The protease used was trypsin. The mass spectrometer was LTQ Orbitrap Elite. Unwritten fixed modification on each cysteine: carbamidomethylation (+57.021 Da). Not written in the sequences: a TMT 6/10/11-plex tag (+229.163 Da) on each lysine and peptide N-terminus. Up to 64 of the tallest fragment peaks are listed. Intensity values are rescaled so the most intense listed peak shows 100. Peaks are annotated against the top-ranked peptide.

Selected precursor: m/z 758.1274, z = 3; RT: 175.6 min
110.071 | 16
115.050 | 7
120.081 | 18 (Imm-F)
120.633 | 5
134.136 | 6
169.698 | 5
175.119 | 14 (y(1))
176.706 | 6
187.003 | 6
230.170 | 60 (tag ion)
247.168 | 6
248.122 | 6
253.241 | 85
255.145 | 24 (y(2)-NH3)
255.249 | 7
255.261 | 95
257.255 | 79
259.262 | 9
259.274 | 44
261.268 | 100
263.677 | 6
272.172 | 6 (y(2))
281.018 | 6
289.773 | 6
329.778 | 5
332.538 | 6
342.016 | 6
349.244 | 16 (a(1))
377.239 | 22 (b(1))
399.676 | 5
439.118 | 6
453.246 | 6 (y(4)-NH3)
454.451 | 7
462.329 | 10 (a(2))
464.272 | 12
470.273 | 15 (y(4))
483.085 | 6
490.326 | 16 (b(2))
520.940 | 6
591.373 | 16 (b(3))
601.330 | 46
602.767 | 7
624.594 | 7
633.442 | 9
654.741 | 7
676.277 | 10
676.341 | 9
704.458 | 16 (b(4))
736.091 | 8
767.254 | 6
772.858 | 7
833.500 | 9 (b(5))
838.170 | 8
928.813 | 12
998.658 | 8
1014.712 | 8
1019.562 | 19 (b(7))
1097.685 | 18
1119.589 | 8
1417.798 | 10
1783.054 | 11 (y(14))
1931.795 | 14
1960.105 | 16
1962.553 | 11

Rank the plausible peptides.
FLTLEADKTLLVPTPR (confidence 0.99)